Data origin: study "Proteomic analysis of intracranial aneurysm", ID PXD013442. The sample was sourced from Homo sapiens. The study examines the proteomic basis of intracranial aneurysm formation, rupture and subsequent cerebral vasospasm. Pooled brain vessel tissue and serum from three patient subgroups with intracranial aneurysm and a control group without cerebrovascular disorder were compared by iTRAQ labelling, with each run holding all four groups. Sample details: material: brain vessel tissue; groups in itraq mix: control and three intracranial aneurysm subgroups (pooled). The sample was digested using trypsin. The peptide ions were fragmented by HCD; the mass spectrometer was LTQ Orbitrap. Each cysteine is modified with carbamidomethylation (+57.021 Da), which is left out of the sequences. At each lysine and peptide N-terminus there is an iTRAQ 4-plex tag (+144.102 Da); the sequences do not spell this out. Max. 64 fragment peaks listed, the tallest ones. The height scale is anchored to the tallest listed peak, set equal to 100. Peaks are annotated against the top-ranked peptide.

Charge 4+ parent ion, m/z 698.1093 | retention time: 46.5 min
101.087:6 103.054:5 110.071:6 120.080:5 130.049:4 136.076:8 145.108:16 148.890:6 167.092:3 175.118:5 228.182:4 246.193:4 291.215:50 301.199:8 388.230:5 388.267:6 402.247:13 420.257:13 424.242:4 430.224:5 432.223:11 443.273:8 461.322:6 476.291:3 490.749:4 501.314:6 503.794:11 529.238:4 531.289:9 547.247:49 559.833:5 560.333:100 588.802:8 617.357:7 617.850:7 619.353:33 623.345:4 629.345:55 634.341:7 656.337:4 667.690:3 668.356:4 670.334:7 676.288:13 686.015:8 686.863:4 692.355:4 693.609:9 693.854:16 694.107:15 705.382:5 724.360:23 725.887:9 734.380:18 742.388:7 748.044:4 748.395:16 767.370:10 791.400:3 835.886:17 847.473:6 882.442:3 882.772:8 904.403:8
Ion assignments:
560.333,y(7) 2+
629.345,y(12) 3+
291.215,y(1)
547.247,b(4)
619.353,y(4)
724.360,b(15) 3+
734.380,y(5)
835.886,b(12) 2+
693.854,p-NH3 4+
748.395,y(15) 3+
145.108,cleaved tag
694.107,p-NH3 4+ 13C
402.247,y(2)-H2O
676.288,b(5)
420.257,y(2)
432.223,b(3)
503.794,y(6) 2+
531.289,y(3)-NH3
725.887,y(10) 2+
693.609,p-H2O 4+
686.015,b(14) 3+
588.802,b(8) 2+
136.076,immonium Y
904.403,b(7)
617.850,y(8) 2+
670.334,b(9) 2+
501.314,LDK internal
705.382,y(14) 3+
388.230,DK internal
748.044,b(16) 3+
529.238,b(4)-H2O
667.690,y(13) 3+
Proposed sequence: GTEDELDKYSEDLKDAQEK (almost certain)
Modified residues: only the fixed ones | Chemical formula: C108[13C]12H193N27[15N]4O44 | Error: -0.7 ppm | Intensity explained: 77% | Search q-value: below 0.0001 | Protein match: Isoform 2 of Tropomyosin alpha-4 chain (TPM4, P67936-2) | Neutral mass: 2788.408 Da